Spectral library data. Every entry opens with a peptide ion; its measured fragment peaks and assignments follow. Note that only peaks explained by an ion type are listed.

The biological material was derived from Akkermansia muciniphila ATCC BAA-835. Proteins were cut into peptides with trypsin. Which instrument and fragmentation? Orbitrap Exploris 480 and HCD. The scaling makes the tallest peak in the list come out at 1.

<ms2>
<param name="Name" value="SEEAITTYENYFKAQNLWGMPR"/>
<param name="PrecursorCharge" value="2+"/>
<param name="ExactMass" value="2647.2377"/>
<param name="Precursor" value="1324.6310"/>
<mz_values>175.119 217.082 255.144 272.172 346.126 399.152 403.211 417.162 460.235 502.251 512.234 530.248 613.285 631.298 646.313 714.327 732.339 759.400 873.440 877.404 958.960 959.462 1001.498 1009.481 1060.010 1060.510 1072.537 1116.549 1117.055 1200.636 1216.584 1217.092 1301.566 1315.626 1316.129 1347.706 1510.767 1624.817 1753.866 1916.919 2017.964 2119.006 2120.013</mz_values>
<intensity_values>0.086 0.257 0.066 0.355 0.400 0.105 0.097 1.000 0.382 0.104 0.126 0.231 0.093 0.141 0.339 0.144 0.071 0.141 0.270 0.091 0.072 0.123 0.341 0.227 0.299 0.497 0.707 0.098 0.220 0.358 0.092 0.180 0.111 0.153 0.487 0.385 0.221 0.241 0.206 0.114 0.107 0.077 0.156</intensity_values>
<ion>"y_1" "b_2" "y_2-NH3" "y_2" "b_3" "b_4-H2O" "y_3" "b_4" "y_4" "a_5" "b_5-H2O" "b_5" "b_6-H2O" "b_6" "y_5" "b_7-H2O" "b_7" "y_6" "y_7" "b_8-H2O" "y_15(2+)" "y_15(2+)+i" "y_8" "y_16(2+)" "y_17(2+)" "y_17(2+)+i" "y_9" "y_18(2+)" "y_18(2+)+i" "y_10" "y_20(2+)" "y_20(2+)+i" "b_11" "precursor-H2O(2+)" "precursor-NH3(2+)" "y_11" "y_12" "y_13" "y_14" "y_15" "y_16" "y_17" "y_17+i"</ion>
</ms2>
Confidence: high

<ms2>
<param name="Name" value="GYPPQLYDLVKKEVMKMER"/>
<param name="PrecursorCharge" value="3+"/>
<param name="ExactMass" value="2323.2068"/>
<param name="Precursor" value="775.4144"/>
<mz_values>104.053 136.076 175.119 193.097 525.775 589.824 669.699 694.337 695.902 702.049 714.347 793.408 834.945 835.449 891.490 922.451 955.514 1004.044 1050.545 1052.570 1178.641</mz_values>
<intensity_values>0.091 0.369 0.116 0.181 0.053 0.061 0.133 0.059 0.042 1.000 0.057 0.077 0.044 0.061 0.076 0.107 0.054 0.288 0.089 0.209 0.047</intensity_values>
<ion>"imm. M" "imm. Y" "y_1" "a_2" "y_8(2+)" "y_9(2+)" "y_16(3+)" "y_5" "y_11(2+)" "y_17(3+)" "int(PPQLYD)" "y_6" "y_13(2+)" "y_13(2+)+i" "y_14(2+)" "y_7" "y_15(2+)" "y_16(2+)" "y_8" "y_17(2+)" "y_9"</ion>
</ms2>
Confidence: high

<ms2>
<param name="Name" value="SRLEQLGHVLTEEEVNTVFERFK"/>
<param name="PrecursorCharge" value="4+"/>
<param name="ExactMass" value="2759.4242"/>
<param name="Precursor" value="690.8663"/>
<mz_values>102.055 110.071 120.081 129.102 171.113 461.249 510.782 520.782 567.326 579.325 608.845 617.854 673.363 682.369 686.362 686.610 686.857 726.394 746.894 784.432 811.414 814.404 825.464 860.951 870.949 917.971 920.480 921.491 926.510 1020.561 1040.554</mz_values>
<intensity_values>0.197 0.193 0.121 0.324 0.099 0.445 0.239 0.124 0.163 0.127 0.089 0.089 0.102 0.289 0.151 0.230 0.224 0.740 0.432 0.257 1.000 0.128 0.295 0.278 0.178 0.166 0.091 0.124 0.187 0.099 0.265</intensity_values>
<ion>"imm. E" "imm. H" "imm. F" "y_1-H2O" "int(LG)" "b_8(2+)" "b_9(2+)" "y_8(2+)" "b_10(2+)" "y_4" "b_11-H2O(2+)" "b_11(2+)" "b_12-H2O(2+)" "b_12(2+)" "precursor-H2O(4+)" "precursor-NH3(4+)" "precursor-NH3(4+)+i" "y_5" "b_13(2+)" "b_7" "b_14(2+)" "y_13(2+)" "y_6" "b_15(2+)" "y_14(2+)" "b_16(2+)" "y_15(2+)" "b_8" "y_7" "b_9" "y_8"</ion>
</ms2>
Confidence: high

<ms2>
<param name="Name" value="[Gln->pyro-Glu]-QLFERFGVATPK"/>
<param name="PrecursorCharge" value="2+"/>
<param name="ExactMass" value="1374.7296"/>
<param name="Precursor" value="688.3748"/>
<mz_values>120.081 129.102 130.086 147.113 207.113 226.155 244.166 345.214 657.341 679.368 861.427 932.503 960.497 1031.532 1104.586 1114.567 1132.581</mz_values>
<intensity_values>0.622 0.240 0.048 0.141 0.358 0.193 1.000 0.112 0.051 0.576 0.122 0.073 0.239 0.339 0.336 0.124 0.831</intensity_values>
<ion>"imm. F" "y_1-H2O" "y_1-NH3" "y_1" "b_2-H2O" "y_2-H2O" "y_2" "y_3" "b_5" "precursor-H2O(2+)" "b_7" "a_8" "b_8" "b_9" "a_10" "b_10-H2O" "b_10"</ion>
</ms2>
Confidence: high

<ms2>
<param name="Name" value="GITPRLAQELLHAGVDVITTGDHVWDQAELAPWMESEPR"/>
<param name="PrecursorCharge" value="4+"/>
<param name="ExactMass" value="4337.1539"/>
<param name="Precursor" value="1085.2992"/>
<mz_values>110.071 272.172 516.234 617.291 665.387 700.905 729.417 748.329 770.435 778.952 799.102 832.128 836.464 885.999 932.488 942.541 966.529 975.178 975.512 998.860 1031.463 1041.874 1042.205 1079.576 1081.045 1081.298 1081.555 1102.500 1103.240 1129.618 1192.704 1215.596 1415.667 1469.700 1505.211</mz_values>
<intensity_values>0.451 0.219 0.180 0.104 0.346 0.355 0.175 0.097 0.110 0.169 0.275 0.210 0.271 0.169 0.223 0.155 0.168 0.164 0.321 0.222 1.000 0.408 0.890 0.381 0.112 0.170 0.178 0.341 0.196 0.210 0.313 0.180 0.099 0.114 0.101</intensity_values>
<ion>"imm. H" "y_2" "y_8(2+)" "y_5" "b_12(2+)" "b_13(2+)" "b_14(2+)" "y_6" "b_15-NH3(2+)" "b_15(2+)" "b_23(3+)" "b_24(3+)" "b_16(2+)" "b_17(2+)" "b_26(3+)" "b_18(2+)" "b_9" "b_27(3+)" "b_27(3+)+i" "b_28(3+)" "y_8" "b_29(3+)" "b_29(3+)+i" "b_30(3+)" "precursor-NH3(4+)" "precursor-NH3(4+)+i" "precursor-NH3(4+)+2i" "y_9" "b_31(3+)" "b_22(2+)" "b_11" "y_10" "y_12" "y_26(2+)" "y_27(2+)"</ion>
</ms2>
Confidence: high

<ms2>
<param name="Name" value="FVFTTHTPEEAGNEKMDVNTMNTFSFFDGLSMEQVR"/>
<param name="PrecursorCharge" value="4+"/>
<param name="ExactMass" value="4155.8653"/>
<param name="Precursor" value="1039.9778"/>
<mz_values>104.053 120.081 175.119 198.087 207.114 216.098 219.149 235.108 247.143 274.187 402.247 531.291 662.329 733.368 749.362 834.417 862.446 865.726 866.059 919.467 967.942 1016.489 1017.463 1034.496 1060.517 1074.499 1116.014 1116.515 1125.015 1181.564 1182.030 1190.533 1260.593 1289.076 1298.089 1298.593 1328.639 1397.649 1406.134 1415.664 1560.702 1562.734</mz_values>
<intensity_values>0.139 1.000 0.207 0.067 0.086 0.117 0.168 0.077 0.106 0.104 0.143 0.263 0.328 0.065 0.866 0.223 0.158 0.135 0.270 0.572 0.092 0.056 0.144 0.597 0.063 0.150 0.107 0.178 0.203 0.505 0.104 0.157 0.076 0.100 0.057 0.102 0.169 0.094 0.099 0.311 0.065 0.081</intensity_values>
<ion>"imm. M" "imm. F" "y_1" "int(NT-H2O)" "int(FS-CO)" "int(NT)" "a_2" "int(FS)" "b_2" "y_2" "y_3" "y_4" "y_5" "b_6" "y_6" "b_7" "y_7" "b_23(3+)" "b_23(3+)+i" "y_8" "b_17(2+)" "y_9-H2O" "b_18(2+)" "y_9" "b_9" "b_19(2+)" "b_20-H2O(2+)" "b_20-NH3(2+)" "b_20(2+)" "y_10" "b_21-NH3(2+)" "b_21(2+)" "b_11" "b_23-H2O(2+)" "b_23(2+)" "b_23(2+)+i" "y_11" "y_12-H2O" "b_25-H2O(2+)" "y_12" "b_14" "y_13"</ion>
</ms2>
Confidence: high